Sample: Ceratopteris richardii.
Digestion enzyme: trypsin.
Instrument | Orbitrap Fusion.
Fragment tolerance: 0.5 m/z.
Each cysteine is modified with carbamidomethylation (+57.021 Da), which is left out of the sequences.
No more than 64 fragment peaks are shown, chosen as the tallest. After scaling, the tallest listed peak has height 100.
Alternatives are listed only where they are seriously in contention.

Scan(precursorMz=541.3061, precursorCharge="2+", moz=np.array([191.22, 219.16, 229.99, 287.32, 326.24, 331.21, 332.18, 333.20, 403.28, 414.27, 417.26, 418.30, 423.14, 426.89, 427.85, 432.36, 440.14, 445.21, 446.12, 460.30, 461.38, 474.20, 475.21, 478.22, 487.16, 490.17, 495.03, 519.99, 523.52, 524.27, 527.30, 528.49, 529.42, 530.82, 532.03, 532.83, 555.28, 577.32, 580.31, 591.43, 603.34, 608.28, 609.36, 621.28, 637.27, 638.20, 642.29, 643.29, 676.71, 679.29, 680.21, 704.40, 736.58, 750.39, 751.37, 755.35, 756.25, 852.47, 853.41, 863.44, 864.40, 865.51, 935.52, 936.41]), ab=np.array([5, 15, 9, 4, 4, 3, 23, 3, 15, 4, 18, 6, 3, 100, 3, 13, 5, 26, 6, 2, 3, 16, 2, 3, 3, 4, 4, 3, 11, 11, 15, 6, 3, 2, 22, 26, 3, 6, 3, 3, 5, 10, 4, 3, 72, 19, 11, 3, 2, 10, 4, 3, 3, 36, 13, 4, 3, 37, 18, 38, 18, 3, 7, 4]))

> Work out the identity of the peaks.
637.27 = y6 | 863.44 = y8 | 750.39 = y7 | 445.21 = b4 | 332.18 = b3 | 638.20 = y6 13C | 417.26 = a4 | 864.40 = y8 13C | 474.20 = y5 | 403.28 = y4 | 219.16 = b2 | 751.37 = y7 13C | 432.36 = y8++ | 679.29 = b6 | 608.28 = b5 | 935.52 = b9 | 446.12 = b4 13C | 609.36 = b5 13C | 936.41 = b9 13C | 680.21 = b6 13C | 580.31 = a5 | 475.21 = y5 13C

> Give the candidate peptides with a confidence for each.
FALIYAGAQK - 0.99

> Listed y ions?
y4, y5, y6, y7 and y8.

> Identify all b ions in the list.
b2, b3, b4, b5, b6 and b9.

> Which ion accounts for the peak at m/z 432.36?
Identity of m/z 432.36: y8++ - the last 8 residues (LIYAGAQK), charge 2+.

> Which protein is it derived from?
phosphoserine transaminase (KP509_07G093500, A0A8T2UEQ0), residues 263 to 272; it is shared, with other genes numbering 1.